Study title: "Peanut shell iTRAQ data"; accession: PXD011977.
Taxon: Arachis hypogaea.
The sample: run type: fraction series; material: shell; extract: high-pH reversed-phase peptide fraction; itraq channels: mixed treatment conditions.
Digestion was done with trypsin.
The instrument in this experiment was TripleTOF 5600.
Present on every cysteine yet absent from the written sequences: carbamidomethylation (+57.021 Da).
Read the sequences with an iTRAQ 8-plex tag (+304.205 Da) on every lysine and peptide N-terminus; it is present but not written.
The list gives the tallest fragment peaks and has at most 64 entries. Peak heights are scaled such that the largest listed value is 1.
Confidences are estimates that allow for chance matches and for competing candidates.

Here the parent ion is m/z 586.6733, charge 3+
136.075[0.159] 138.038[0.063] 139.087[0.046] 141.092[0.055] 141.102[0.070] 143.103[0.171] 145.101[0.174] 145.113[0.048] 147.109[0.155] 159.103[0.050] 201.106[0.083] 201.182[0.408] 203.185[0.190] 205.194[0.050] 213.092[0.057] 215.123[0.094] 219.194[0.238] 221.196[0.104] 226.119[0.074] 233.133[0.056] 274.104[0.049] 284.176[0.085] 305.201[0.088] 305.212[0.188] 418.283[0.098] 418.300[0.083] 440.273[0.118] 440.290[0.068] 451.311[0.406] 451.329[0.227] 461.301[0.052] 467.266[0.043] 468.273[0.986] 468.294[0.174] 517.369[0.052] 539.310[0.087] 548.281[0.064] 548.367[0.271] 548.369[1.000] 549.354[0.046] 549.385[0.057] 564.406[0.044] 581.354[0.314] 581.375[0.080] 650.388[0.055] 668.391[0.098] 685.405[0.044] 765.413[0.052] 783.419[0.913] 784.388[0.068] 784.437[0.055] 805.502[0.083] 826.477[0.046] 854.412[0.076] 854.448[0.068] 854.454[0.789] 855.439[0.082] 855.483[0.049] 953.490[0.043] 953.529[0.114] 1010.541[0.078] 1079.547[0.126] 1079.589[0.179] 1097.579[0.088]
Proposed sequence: YISDAVGSLPK (prob. 0.99)
Modifications: only the fixed ones
Calculated mass: 1757.0185 Da
Precursor error: -11.6 ppm
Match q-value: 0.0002
Stretches of unproven order: none
Fragment assignments: Y immonium = 136.075 | SDA internal = 274.104 | tag ion = 305.212 | a1+ = 440.273 | y1+ = 451.311 | b1+ = 468.273 | y2+ = 548.369 | b2+ = 581.354 | b3-H2O+ = 650.388 | b3+ = 668.391 | b4-H2O+ = 765.413 | b4+ = 783.419 | y5+ = 805.502 | b5+ = 854.454 | b6+ = 953.529 | b7+ = 1010.541 | b8-H2O+ = 1079.547 | b8+ = 1097.579